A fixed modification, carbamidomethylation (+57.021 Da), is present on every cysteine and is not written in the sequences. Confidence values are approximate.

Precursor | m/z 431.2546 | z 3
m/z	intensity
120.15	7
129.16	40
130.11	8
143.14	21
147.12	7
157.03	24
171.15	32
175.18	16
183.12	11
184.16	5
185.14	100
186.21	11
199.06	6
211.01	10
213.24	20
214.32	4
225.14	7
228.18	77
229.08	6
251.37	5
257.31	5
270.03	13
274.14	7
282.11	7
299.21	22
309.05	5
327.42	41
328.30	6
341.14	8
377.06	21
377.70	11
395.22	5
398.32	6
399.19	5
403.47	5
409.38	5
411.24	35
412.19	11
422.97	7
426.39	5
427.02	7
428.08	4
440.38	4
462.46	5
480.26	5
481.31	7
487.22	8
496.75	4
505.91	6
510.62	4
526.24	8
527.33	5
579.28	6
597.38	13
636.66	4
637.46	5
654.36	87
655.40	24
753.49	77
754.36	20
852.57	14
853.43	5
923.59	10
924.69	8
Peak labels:
ion	m/z
y1	175.18
a2	185.14
b2	213.24
y5++	299.21
y6++	327.42
y3	411.24
y3 isotope	412.19
y8++	427.02
b5	440.38
y9++	462.46
y4	526.24
y5	597.38
y6	654.36
y6 isotope	655.40
y7	753.49
y7 isotope	754.36
y8	852.57
y8 isotope	853.43
y9	923.59
Matches:
1. VIGVAVVGADHVR [0.99]
Formula: C57H98N18O16; Theoretical neutral mass: 1290.7408 Da; Precursor mass error: +0.9 ppm; Measured neutral mass: 1290.742 Da; Order taken from the database: V1-I2, G3-V4, H11-V12

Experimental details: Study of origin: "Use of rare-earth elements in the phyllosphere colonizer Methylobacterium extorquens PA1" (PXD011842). The sample material stems from Methylorubrum extorquens PA1. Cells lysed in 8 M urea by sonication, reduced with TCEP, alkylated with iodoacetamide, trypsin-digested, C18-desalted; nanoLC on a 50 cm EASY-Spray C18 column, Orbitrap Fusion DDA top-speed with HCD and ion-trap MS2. Sample conditions: strain: PA1; material: bacterial cells; setting: in planta (Arabidopsis thaliana phyllosphere). The peptides result from digestion with trypsin. Precursors were fragmented using HCD; instrument: Orbitrap Fusion. The fragment scans are low resolution (about ±0.5 m/z).